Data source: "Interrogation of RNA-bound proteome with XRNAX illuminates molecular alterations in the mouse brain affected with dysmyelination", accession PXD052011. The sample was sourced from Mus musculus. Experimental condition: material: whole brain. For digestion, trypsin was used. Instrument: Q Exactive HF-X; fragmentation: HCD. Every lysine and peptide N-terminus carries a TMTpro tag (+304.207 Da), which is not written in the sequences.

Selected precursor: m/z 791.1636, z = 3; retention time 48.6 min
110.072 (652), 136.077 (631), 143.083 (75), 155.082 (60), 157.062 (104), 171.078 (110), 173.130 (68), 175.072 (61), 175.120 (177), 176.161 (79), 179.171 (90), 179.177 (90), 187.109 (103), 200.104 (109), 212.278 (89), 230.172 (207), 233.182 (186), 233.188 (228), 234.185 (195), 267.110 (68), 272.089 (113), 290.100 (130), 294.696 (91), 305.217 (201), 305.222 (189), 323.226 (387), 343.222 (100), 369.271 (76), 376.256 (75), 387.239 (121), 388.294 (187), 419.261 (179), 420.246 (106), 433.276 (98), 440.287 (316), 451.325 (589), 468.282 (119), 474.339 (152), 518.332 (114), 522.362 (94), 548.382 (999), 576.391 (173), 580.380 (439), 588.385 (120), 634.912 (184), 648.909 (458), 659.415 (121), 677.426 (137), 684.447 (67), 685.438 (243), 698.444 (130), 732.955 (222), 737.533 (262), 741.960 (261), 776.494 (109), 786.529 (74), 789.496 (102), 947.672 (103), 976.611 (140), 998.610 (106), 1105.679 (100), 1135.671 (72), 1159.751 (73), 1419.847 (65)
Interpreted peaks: 451.33 y(1)+ +K | 548.38 y(2)+ +P | 677.43 y(3)+ +E | 776.49 y(4)+ +V | 976.61 y(6)+ +SI | 737.53 b(1)+ +K | 369.27 b(1)++ | 947.67 b(3)+ +PL | 474.34 b(3)++ | 1159.75 b(5)+ +PD | 580.38 b(5)++ | 648.91 b(6)++ +H | 698.44 b(7)++ +V | 741.96 b(8)++ +S | 659.42 y(3)-H2O+ | 732.96 b(8)-H2O++ | 789.50 b(9)-H2O++ | 187.11 internal-VS | 110.07 H immonium | 305.22 whole tag
Top hit: KPLPDHVSIVEPK
How sure: very high
Monoisotopic mass: 2370.4457 Da | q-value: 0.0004 | Species: Mus musculus | Precursor neutral mass: 2370.469 Da | Order not fixed by the main ion series: P2-L3, P4-D5